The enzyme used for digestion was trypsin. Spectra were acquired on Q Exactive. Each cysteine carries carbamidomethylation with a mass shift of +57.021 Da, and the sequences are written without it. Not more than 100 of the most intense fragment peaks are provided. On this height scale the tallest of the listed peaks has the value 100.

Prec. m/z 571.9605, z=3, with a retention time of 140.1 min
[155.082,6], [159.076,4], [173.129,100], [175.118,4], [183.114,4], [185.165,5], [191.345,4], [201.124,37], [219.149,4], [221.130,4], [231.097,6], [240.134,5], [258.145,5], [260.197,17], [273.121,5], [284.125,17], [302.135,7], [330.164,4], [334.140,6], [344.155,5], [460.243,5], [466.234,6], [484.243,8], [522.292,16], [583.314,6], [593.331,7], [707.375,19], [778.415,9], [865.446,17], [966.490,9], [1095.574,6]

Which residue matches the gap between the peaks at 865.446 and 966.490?
Gap: 101.044 | Match: threonine (T) | Residue mass: 101.048

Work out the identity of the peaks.
260.197,y2 +IK
522.292,y4 +FD
593.331,y5 +A
707.375,y6 +N
778.415,y7 +A
865.446,y8 +S
966.490,y9 +T
201.124,b2 +SL
183.114,b2-H2O
484.243,b5-H2O
583.314,b6-H2O
173.129,a2
159.076,int. SA
231.097,int. TE
273.121,int. SAN
284.125,int. ATE-H2O
302.135,int. ATE
330.164,int. TEV
334.140,int. AFD
344.155,int. SANA

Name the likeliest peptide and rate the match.
SLATEVFTSANAFDIK, firm, 99%

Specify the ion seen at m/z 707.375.
The annotation at m/z 707.375 is y6, which stands for the last 6 residues (NAFDIK), charge 1+.